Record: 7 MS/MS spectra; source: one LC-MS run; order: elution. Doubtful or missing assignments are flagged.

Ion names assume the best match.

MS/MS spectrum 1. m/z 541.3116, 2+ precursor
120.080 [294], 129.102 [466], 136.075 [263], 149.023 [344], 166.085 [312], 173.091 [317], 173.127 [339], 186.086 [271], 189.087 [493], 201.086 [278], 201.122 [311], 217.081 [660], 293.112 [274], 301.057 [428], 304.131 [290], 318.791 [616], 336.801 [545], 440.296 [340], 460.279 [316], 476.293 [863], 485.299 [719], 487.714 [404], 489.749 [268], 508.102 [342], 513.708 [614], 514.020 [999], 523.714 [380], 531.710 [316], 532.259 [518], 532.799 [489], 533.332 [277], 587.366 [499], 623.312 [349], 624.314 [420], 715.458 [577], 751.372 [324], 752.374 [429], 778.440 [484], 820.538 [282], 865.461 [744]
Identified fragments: 440.296 b4; 587.366 b5; 715.458 b6; 293.112 y2-NH3; 532.799 precursor-NH3^2; 120.080 immonium F; 136.075 immonium Y
Peptide candidates:
1) GRLIFKGQY (confidence 0.90)
Modifications: none | Chemical formula: C51H80N14O12 | Matched intensity: 16% | Bond coverage: 3 of 8 | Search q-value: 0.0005

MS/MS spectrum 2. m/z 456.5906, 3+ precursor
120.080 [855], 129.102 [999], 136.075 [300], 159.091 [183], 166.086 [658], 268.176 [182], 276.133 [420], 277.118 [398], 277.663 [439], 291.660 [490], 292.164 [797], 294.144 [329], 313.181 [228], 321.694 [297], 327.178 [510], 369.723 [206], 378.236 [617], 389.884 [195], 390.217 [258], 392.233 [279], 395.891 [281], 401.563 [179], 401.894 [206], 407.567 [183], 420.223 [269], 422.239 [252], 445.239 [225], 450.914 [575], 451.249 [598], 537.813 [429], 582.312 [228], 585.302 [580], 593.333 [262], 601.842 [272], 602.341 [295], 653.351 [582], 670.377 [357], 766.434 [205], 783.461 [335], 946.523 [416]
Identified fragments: 166.086 y1; 294.144 y2; 422.239 y3; 585.302 y4; 670.377 b5; 783.461 b6; 392.233 b6^2; 946.523 b7; 537.813 b8^2; 601.842 b9^2; 276.133 y2-H2O; 277.118 y2-NH3; 268.176 b2-NH3; 582.312 b4-NH3; 291.660 b4-NH3^2; 653.351 b5-NH3; 327.178 b5-NH3^2; 766.434 b6-NH3; 593.333 b9-NH3^2; 450.914 precursor-NH3^3; 292.164 int. YK; 420.223 int. YKQ; 120.080 immonium F; 136.075 immonium Y; 159.091 immonium W; 451.249 precursor-NH3^3 isotope; 602.341 b9^2 isotope
Peptide candidates:
1) KRWQAIYKQF (confidence 0.99)
Modifications: none | Chemical formula: C66H98N18O14 | Matched intensity: 72% | Bond coverage: 5 of 9 | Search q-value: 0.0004

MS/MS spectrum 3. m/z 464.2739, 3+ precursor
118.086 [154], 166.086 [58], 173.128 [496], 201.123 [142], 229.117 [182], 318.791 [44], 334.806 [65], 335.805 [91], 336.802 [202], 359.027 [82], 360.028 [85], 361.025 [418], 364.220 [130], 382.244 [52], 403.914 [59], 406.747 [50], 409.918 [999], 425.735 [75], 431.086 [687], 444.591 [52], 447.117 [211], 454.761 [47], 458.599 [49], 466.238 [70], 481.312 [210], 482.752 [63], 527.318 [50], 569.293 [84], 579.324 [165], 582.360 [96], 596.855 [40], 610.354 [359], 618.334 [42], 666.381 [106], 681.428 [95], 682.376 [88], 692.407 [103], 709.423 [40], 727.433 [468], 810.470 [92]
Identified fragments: 466.238 y3; 579.324 y4; 692.407 y5; 406.747 b6^2; 527.318 b8^2; 569.293 b4-NH3; 682.376 b5-NH3; 596.855 b9-NH3^2; 458.599 precursor-NH3^3
Peptide candidates:
1) RRSWLIIQRY (confidence 0.90)
Modifications: none | Chemical formula: C64H103N21O14 | Matched intensity: 11% | Bond coverage: 4 of 9 | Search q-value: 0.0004

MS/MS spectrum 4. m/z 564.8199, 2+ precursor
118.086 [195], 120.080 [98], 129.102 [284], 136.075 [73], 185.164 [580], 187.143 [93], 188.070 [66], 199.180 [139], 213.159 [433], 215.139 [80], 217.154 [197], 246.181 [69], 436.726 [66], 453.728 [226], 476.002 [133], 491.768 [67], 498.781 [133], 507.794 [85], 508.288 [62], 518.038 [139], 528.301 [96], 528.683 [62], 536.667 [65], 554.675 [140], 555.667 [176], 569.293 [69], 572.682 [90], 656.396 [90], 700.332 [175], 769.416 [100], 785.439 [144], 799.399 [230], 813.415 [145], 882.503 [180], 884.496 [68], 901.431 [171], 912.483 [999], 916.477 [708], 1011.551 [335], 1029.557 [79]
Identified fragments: 118.086 y1; 217.154 y2; 528.301 y5; 656.396 y6; 785.439 y7; 916.477 y8; 1029.557 y9; 213.159 b2; 813.415 b7; 912.483 b8; 1011.551 b9; 185.164 a2
Peptide candidates:
1) VLMEKPDVVV (confidence 0.99)
Modifications: none | Chemical formula: C51H89N11O15S | Matched intensity: 54% | Bond coverage: 8 of 9 | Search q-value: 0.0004

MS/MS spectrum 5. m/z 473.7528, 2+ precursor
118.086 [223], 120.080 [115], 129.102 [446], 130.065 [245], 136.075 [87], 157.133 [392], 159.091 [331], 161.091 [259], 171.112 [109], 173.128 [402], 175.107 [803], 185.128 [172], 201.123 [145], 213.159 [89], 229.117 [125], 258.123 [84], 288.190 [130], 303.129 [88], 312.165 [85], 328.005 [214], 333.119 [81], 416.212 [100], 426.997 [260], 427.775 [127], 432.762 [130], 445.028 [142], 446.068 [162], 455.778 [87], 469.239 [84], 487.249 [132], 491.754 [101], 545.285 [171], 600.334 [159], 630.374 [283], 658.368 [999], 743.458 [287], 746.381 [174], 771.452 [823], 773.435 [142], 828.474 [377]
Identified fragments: 161.091 y2; 185.128 b2; 487.249 b5; 600.334 b6; 469.239 b5-H2O; 157.133 a2; 159.091 immonium W
Peptide candidates:
1) ALSSQIWAA (confidence 0.98)
Modifications: none | Chemical formula: C43H67N11O13 | Matched intensity: 16% | Bond coverage: 4 of 8 | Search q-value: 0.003

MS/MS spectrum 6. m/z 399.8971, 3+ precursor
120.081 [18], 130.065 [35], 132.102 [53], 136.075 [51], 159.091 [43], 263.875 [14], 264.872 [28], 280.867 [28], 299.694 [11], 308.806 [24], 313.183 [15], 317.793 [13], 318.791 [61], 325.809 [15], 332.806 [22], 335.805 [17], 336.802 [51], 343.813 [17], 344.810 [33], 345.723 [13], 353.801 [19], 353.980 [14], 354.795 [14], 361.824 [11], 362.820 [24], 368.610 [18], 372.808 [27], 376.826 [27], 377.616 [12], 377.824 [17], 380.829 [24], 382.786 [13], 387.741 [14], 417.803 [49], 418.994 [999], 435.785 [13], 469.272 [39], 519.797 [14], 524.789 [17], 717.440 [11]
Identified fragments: 132.102 y1; 299.694 b5-H2O^2; 524.789 b8-H2O^2; 120.081 immonium F; 136.075 immonium Y; 159.091 immonium W
Peptide candidates:
1) ARFKLWYTL (confidence 0.60)

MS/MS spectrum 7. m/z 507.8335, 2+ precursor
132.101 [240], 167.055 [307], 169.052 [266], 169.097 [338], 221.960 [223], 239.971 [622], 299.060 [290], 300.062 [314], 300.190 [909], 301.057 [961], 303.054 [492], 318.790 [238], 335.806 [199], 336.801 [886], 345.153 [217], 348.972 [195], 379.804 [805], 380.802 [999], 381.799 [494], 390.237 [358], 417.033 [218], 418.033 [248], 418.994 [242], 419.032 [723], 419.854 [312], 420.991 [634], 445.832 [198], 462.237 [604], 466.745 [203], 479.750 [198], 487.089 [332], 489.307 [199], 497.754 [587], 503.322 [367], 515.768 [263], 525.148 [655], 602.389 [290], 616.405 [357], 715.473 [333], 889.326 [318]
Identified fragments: 132.101 y1; 300.190 y3; 390.237 b3; 503.322 b4; 616.405 b5; 715.473 b6
Peptide candidates:
1) LLYLLVPAL (confidence 0.99)
Modifications: none | Chemical formula: C52H87N9O11 | Matched intensity: 15% | Bond coverage: 5 of 8 | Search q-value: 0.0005

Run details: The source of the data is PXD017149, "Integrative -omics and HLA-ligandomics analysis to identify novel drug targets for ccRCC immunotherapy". The analysed material came from Homo sapiens. Conditions of this sample: material: tumor tissue; clinical group: clear cell renal cell carcinoma; extract: HLA class I peptides (W6/32 immunoprecipitation). Enzyme: none (no digestion step). Recorded with HCD fragmentation (instrument: LTQ Orbitrap).